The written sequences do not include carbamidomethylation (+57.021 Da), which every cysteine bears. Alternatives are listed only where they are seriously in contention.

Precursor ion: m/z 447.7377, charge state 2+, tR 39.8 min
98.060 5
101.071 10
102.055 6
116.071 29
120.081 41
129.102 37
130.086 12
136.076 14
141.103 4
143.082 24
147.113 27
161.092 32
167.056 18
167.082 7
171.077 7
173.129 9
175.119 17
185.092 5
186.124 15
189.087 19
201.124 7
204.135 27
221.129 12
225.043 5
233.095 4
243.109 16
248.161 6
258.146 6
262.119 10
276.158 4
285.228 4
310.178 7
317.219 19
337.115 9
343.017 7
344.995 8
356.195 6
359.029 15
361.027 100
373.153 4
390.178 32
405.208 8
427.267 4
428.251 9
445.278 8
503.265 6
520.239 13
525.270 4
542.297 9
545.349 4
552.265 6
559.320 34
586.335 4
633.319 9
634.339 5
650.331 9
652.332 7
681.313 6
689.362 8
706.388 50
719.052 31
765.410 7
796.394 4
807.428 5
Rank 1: STFNQIGK - 99%
Monoisotopic mass: 893.4607 Da
Intensity explained: 46%
Bonds covered: 6 of 7
Measured neutral mass: 893.461 Da
Stretches of unproven order: S1-T2
Ion assignments:
101.071,Q immonium
120.081,F immonium
129.102,y1-H2O
130.086,y1-NH3
147.113,y1
161.092,a2
171.077,b2-H2O
186.124,y2-H2O
189.087,b2
204.135,y2
317.219,y3
356.195,internal-NQI
390.178,internal-FNQ
427.267,y4-H2O
428.251,y4-NH3
445.278,y4
503.265,internal-FNQI
542.297,y5-NH3
559.320,y5
689.362,y6-NH3
706.388,y6

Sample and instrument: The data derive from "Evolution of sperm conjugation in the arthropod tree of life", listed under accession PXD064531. Experimental condition: organism: Cuerna striata; material: spermatostyles (pooled from several males); extract: SDS-PAGE gel slice, in-gel tryptic digest; fraction: gel slice 2. Protein digestion was performed with trypsin. Spectra from Orbitrap Fusion Lumos.